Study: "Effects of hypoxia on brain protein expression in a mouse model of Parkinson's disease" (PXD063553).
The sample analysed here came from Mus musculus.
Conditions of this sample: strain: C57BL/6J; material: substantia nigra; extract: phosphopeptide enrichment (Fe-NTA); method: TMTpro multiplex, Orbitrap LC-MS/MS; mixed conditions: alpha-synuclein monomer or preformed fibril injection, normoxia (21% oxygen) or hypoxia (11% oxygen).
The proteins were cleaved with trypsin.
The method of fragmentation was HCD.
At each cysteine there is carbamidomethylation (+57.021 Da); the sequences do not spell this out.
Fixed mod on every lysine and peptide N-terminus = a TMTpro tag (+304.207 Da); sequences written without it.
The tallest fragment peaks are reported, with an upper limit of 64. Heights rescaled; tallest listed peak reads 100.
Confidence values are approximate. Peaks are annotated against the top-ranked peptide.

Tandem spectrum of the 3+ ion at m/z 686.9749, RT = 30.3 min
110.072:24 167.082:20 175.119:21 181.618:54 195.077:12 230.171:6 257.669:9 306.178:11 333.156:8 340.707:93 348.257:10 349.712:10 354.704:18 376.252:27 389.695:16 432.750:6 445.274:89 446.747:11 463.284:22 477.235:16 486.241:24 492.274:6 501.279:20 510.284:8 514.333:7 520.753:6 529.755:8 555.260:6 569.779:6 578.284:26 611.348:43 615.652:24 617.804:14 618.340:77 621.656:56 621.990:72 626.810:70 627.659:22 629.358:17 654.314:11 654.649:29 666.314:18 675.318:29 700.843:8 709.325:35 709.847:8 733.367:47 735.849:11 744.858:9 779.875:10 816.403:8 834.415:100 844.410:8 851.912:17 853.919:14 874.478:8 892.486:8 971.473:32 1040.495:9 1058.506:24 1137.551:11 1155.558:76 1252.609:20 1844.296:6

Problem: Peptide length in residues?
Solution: Peptide length = 16 residues.

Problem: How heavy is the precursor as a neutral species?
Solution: Take the m/z, subtract 1.00728, multiply what remains by 3, and you get 2057.903 Da.

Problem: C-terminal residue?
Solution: Arginine, i.e. R.

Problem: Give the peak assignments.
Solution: 175.12 = y1 +R | 618.34 = y6 | 733.37 = y7 +D | 834.42 = y8 +T | 971.47 = y9 +H | 486.24 = y9²⁺ | 1058.51 = y10 +S | 529.76 = y10²⁺ | 1155.56 = y11 +P | 578.28 = y11²⁺ | 1252.61 = y12 +P | 626.81 = y12²⁺ | 376.25 = b1 +A | 816.40 = y8-H2O | 477.24 = y9-H2O²⁺ | 1040.50 = y10-H2O | 520.75 = y10-H2O²⁺ | 1137.55 = y11-H2O | 617.80 = y12-H2O²⁺ | 709.85 = y14-H3PO4²⁺ | 445.27 = b2-H3PO4 | 709.33 = b4-H3PO4 | 348.26 = a1 | 654.31 = prec-H3PO4³⁺ | 110.07 = imm H

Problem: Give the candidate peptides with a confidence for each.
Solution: AS(+79.97)PS(+79.97)PPSHTDGAMLAR
Probability: 0.99

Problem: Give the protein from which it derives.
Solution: Serine/threonine-protein kinase ULK1 (Ulk1, O70405), residues 476 to 491.

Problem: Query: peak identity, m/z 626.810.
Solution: The annotation at m/z 626.810 is y12²⁺, which stands for the last 12 residues (PPSHTDGAMLAR), charge 2+.

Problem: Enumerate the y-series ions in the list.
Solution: y1, y6, y7, y8, y9, y10, y11 and y12.